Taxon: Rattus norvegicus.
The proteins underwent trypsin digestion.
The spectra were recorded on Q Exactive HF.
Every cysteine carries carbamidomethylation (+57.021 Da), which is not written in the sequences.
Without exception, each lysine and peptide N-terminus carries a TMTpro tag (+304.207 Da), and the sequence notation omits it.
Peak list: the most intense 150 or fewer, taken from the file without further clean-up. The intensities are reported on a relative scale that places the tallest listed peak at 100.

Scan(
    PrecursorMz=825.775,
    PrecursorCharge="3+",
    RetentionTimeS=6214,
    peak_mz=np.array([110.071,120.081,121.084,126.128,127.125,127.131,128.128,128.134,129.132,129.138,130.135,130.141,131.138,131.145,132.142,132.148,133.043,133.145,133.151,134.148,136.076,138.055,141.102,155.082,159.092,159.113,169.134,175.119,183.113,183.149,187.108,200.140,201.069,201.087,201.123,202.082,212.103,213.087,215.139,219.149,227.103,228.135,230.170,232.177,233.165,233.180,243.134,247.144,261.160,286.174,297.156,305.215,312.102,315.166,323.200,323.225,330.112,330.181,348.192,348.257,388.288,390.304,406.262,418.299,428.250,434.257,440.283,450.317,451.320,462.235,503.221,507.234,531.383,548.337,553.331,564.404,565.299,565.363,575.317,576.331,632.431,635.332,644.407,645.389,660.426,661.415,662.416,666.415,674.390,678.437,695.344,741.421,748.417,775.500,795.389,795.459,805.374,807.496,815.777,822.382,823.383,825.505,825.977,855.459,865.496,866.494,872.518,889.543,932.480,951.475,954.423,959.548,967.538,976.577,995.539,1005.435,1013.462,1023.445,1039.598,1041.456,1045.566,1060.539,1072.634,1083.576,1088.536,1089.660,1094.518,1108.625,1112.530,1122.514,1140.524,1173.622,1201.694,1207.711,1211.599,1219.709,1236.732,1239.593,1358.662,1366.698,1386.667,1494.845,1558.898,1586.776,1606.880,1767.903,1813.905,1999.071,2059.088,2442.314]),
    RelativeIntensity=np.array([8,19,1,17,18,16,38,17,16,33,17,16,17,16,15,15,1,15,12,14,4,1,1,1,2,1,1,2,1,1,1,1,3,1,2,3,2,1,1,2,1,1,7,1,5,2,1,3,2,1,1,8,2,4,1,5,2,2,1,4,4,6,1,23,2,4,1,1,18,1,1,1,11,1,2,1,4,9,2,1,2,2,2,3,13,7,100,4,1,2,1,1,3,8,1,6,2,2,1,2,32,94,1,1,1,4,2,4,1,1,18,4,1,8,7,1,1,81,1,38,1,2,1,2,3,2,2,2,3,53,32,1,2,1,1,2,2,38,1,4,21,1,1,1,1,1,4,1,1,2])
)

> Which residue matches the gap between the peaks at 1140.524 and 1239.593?
The observed gap, 99.069, agrees with the residue mass of valine (V), 99.068.

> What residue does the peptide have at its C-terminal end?
Lysine [K].

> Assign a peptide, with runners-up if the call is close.
EMEEMSVVFISNLPNK
Match probability: 0.99

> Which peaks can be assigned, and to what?
662.42 → y(3)
1023.45 → b(6)-H2O
1122.51 → b(7)-H2O
1041.46 → b(6)
1239.59 → b(8)
128.13 → reporter ion
129.14 → reporter ion
823.38 → b(4)
1140.52 → b(7)
1386.67 → b(9)
120.08 → F immonium
127.13 → reporter ion
954.42 → b(5)
451.32 → y(1)
126.13 → reporter ion
128.13 → reporter ion
130.14 → reporter ion
131.14 → reporter ion
127.13 → reporter ion
129.13 → reporter ion
130.14 → reporter ion
131.15 → reporter ion
132.15 → reporter ion
133.15 → reporter ion
132.14 → reporter ion
134.15 → reporter ion
133.15 → reporter ion
565.36 → y(2)
305.22 → tag ion
976.58 → y(6)
775.50 → y(4)
233.17 → int FI-CO
889.54 → y(5)
1813.91 → b(13)
315.17 → int ISN
959.55 → y(6)-NH3
434.26 → b(1)
565.30 → b(2)
1112.53 → a(7)
247.14 → int VF
202.08 → int SN
645.39 → y(3)-NH3
261.16 → int FI
201.12 → int IS
330.18 → int FIS-H2O
1089.66 → y(7)
805.37 → b(4)-H2O
219.15 → int VF-CO
872.52 → y(5)-NH3
1236.73 → y(8)
1219.71 → y(8)-NH3
212.10 → int PN
428.25 → int ISNL
644.41 → y(3)-H2O
406.26 → a(1)
348.19 → int FIS
228.14 → int NL
200.14 → int NL-CO
548.34 → y(2)-NH3
1072.63 → y(7)-NH3
1211.60 → a(8)
297.16 → int ISN-H2O
187.11 → int SV
323.20 → y(3)-NH3²⁺
795.39 → a(4)
1013.46 → a(6)
159.11 → int SV-CO
121.08 → F immonium isotope
1358.66 → a(9)
1586.78 → b(11)
183.11 → int IS-H2O
462.24 → int FISN
286.17 → int SVV

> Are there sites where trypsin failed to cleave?
Missed cleavages: none.

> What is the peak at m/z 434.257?
What appears at m/z 434.257 is b(1), namely the first residue (E), charge 1+.